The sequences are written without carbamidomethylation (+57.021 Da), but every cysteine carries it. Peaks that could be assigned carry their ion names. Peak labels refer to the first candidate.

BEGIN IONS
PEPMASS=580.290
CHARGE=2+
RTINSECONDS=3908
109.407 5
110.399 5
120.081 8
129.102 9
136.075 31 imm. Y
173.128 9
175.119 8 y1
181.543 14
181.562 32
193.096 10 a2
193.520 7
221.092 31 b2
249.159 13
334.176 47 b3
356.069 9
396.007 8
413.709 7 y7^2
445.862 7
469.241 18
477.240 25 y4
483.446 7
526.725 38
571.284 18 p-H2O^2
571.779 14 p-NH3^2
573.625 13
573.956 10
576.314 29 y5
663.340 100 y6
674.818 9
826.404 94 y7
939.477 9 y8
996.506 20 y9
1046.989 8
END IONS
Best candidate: YGLYSVTNSR (prob. 99%)
Matched intensity: 66%
Protein's organism: Mus musculus
Order not fixed by the main ion series: T7-S9

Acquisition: The material is from Mus musculus. Conditions of this sample: strain: immortalized bone-marrow-derived macrophages (iBMDM); material: cells; genotype: AOAH knockout; treatment: Pam3CSK4 priming then transfected Kdo2-lipid A (double stimulation); time: 6 h priming then 24 h transfection. Digestion was done with trypsin. The mass spectrometer used was LTQ Orbitrap Elite, with HCD as the fragmentation method.